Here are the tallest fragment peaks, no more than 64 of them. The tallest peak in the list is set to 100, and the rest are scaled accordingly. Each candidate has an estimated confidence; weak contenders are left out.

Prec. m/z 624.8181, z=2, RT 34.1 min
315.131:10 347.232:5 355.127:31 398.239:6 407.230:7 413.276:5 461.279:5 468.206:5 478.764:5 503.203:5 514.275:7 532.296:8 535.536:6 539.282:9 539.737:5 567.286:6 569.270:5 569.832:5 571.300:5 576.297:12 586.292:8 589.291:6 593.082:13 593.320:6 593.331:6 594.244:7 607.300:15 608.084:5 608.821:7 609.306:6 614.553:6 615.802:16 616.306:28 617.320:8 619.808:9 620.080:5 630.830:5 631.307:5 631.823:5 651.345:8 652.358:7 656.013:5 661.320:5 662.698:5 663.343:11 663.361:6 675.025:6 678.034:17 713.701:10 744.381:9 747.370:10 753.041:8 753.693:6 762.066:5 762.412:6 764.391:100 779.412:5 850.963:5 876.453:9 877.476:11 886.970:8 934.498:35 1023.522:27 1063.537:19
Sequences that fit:
#1 ANEGLTW[+15.9949]NSLK (probable)
Chemical formula: C54H85N15O19
Calculated monoisotopic mass: 1247.6146 Da
Share of listed intensity explained: 45%
Bond coverage: 8 of 10
Order not shown by the fragments: S9-K11
Peak labels: 347.232: y3 | 461.279: y4 | 663.343: y5 | 764.391: y6 | 877.476: y7 | 934.498: y8 | 1063.537: y9 | 589.291: y10^2+ | 315.131: b3 | 586.292: b6 | 747.370: y6-17 | 355.127: b4-17 | 468.206: b5-17 | 615.802: parent-18^2+ | 616.306: parent-17^2+

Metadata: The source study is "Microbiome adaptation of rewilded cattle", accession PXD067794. Taxon: Bos taurus. Recorded for this sample: material: feces; setting: rewilded free-ranging herd, forest and coastal foraging; extract: microbial cell protein, in-gel tryptic digest. Cleavage enzyme: trypsin. Instrument: timsTOF Pro.